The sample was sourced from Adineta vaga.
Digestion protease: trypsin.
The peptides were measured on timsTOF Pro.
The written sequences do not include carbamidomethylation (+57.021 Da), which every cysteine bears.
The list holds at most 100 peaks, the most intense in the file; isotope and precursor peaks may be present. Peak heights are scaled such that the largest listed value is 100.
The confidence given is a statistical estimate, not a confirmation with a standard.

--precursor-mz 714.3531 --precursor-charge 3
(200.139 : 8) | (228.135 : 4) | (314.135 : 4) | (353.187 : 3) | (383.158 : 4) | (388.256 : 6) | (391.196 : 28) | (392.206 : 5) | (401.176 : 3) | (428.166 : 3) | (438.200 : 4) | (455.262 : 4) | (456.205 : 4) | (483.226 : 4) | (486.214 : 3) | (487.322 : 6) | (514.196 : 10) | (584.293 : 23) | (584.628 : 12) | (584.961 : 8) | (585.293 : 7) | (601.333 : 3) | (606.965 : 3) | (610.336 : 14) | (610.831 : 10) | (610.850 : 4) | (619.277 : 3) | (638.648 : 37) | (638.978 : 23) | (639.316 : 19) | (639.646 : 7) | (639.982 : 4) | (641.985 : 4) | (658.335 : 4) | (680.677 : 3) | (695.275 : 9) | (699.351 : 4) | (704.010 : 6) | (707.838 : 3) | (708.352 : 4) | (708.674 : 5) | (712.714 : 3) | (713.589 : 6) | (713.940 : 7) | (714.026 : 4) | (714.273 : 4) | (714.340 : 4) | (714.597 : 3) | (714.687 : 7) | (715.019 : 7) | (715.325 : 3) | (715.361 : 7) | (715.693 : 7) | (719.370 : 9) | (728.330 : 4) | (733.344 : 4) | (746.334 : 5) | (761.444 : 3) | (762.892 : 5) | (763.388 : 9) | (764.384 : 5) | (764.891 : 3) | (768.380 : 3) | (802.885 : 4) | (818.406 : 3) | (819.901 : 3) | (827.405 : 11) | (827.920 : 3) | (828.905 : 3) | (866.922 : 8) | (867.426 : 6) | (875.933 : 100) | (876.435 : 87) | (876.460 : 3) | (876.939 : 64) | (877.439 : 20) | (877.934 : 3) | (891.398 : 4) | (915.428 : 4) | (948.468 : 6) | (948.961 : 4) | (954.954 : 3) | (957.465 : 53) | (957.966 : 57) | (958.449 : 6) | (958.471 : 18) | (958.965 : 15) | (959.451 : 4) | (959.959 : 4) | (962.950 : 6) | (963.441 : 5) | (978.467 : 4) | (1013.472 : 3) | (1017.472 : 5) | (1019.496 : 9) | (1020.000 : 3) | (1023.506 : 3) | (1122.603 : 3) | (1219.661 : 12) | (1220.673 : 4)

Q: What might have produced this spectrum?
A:
  NIYPESSMPVDFHHVGALK	99%

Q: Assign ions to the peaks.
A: [(388.256, "y4"), (487.322, "y5"), (761.444, "y7"), (1122.603, "y10"), (1219.661, "y11"), (610.336, "y11++"), (719.370, "y13++"), (762.892, "y14++"), (827.405, "y15++"), (875.933, "y16++"), (584.293, "y16+++"), (957.465, "y17++"), (638.648, "y17+++"), (228.135, "b2"), (391.196, "b3"), (601.333, "y11-H2O++"), (818.406, "y15-H2O++"), (866.922, "y16-H2O++"), (948.468, "y17-H2O++"), (200.139, "a2"), (708.352, "prec-H2O+++"), (708.674, "prec-NH3+++"), (314.135, "internal-PES"), (733.344, "internal-PVDFHH"), (584.628, "y16+++ iso1"), (584.961, "y16+++ iso2"), (585.293, "y16+++ iso3"), (638.978, "y17+++ iso1"), (639.316, "y17+++ iso2"), (639.646, "y17+++ iso3"), (763.388, "y14++ iso1"), (867.426, "y16-H2O++ iso1"), (876.435, "y16++ iso1"), (876.939, "y16++ iso2"), (877.439, "y16++ iso3"), (948.961, "y17-H2O++ iso1"), (957.966, "y17++ iso1"), (958.471, "y17++ iso2"), (958.965, "y17++ iso3"), (1220.673, "y11 iso1")]